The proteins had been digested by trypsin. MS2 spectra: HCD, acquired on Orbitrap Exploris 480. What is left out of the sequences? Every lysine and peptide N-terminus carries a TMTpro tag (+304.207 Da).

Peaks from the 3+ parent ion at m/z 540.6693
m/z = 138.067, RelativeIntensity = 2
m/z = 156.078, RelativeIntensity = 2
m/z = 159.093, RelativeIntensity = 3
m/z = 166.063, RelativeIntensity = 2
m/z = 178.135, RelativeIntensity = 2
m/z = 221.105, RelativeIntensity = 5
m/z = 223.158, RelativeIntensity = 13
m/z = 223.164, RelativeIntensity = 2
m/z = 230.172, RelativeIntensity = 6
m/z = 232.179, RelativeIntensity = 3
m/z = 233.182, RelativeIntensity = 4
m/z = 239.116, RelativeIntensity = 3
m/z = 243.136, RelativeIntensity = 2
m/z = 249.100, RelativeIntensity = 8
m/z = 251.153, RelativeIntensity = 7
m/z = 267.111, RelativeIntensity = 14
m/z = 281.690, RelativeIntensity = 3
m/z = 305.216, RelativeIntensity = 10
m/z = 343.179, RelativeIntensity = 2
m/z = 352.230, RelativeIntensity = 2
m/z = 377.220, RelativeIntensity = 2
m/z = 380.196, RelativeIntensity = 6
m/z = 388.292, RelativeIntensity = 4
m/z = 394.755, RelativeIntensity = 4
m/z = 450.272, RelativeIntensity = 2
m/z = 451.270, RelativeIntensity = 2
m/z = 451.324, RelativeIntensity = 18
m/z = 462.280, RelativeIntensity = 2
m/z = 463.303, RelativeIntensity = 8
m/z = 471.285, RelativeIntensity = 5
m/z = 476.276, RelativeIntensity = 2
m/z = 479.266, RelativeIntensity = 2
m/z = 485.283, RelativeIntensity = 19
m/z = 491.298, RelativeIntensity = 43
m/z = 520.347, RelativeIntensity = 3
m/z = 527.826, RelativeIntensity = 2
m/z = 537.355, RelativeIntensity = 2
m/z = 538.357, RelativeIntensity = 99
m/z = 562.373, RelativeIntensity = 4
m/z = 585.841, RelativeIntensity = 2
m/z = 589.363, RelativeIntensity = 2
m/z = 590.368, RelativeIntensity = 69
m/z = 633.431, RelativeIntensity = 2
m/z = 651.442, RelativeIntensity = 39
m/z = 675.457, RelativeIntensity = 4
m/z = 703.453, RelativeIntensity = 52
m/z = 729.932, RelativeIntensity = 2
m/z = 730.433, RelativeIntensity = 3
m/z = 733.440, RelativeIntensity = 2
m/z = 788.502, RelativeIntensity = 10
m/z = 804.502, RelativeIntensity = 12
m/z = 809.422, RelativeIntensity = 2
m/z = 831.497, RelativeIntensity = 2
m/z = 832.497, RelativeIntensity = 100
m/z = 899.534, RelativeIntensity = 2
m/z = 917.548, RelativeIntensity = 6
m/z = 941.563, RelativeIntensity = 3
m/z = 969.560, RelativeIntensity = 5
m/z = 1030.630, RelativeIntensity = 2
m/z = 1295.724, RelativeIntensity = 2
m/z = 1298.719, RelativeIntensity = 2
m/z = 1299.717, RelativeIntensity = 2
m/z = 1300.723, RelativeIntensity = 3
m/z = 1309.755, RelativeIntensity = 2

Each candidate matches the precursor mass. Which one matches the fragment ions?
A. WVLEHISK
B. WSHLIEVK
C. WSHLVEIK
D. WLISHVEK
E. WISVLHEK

A, namely WVLEHISK. Matched b and y fragment ions: 13 for A, 4 for B, 2 for C, 5 for D and 2 for E.

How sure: 99%
Labelled peaks: 159.093 is imm(W), 223.158 is internal-HI-CO, 239.116 is internal-EH-CO, 243.136 is internal-LE, 249.100 is internal-EH-H2O, 251.153 is internal-HI, 267.111 is internal-EH, 305.216 is whole tag, 380.196 is internal-LEH, 394.755 is y4++, 450.272 is y5-H2O++, 451.324 is y1+, 463.303 is a1+, 476.276 is b5-H2O++, 479.266 is internal-VLEH, 485.283 is b5++, 491.298 is b1+, 520.347 is y2-H2O+, 538.357 is y2+, 562.373 is a2+, 590.368 is b2+, 633.431 is y3-H2O+, 651.442 is y3+, 675.457 is a3+, 703.453 is b3+, 788.502 is y4+, 804.502 is a4+, 832.497 is b4+, 899.534 is y5-H2O+, 917.548 is y5+, 941.563 is a5+, 969.560 is b5+, 1030.630 is y6+